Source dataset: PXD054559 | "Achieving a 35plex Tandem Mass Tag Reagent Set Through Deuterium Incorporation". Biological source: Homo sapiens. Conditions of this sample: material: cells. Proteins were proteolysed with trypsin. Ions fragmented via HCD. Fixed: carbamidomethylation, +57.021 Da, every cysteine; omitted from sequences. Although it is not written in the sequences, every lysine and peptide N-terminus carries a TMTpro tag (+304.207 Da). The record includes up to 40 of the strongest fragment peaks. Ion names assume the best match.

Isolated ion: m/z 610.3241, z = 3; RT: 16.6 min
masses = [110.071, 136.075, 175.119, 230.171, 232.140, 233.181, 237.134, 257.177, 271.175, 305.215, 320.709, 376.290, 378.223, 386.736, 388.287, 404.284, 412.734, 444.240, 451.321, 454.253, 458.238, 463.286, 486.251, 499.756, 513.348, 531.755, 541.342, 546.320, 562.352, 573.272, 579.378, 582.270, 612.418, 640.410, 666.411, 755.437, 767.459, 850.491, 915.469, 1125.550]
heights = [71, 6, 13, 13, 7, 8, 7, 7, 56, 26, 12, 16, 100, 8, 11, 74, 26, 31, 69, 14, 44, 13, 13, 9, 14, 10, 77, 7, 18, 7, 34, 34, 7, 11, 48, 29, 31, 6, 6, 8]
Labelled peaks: 110.071 immonium H, 237.134 internal-HV, 271.175 b2(2+), 305.215 whole tag, 320.709 b3(2+), 376.290 a1, 378.223 b4(2+), 404.284 b1, 451.321 y1, 458.238 b5(2+), 513.348 a2, 531.755 b6(2+), 541.342 b2, 562.352 y2-17, 573.272 b7-18(2+), 579.378 y2, 612.418 a3, 640.410 b3, 666.411 y3, 755.437 b4, 767.459 y4, 850.491 y5-64, 915.469 b5, 1125.550 y7-64
Sequences that fit:
1. VHVDCM[Oxidation]TSQK - 0.99
Mods: oxidation on M6; Error: +2.0 ppm; Intensity explained: 78%; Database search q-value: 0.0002; Organism: Homo sapiens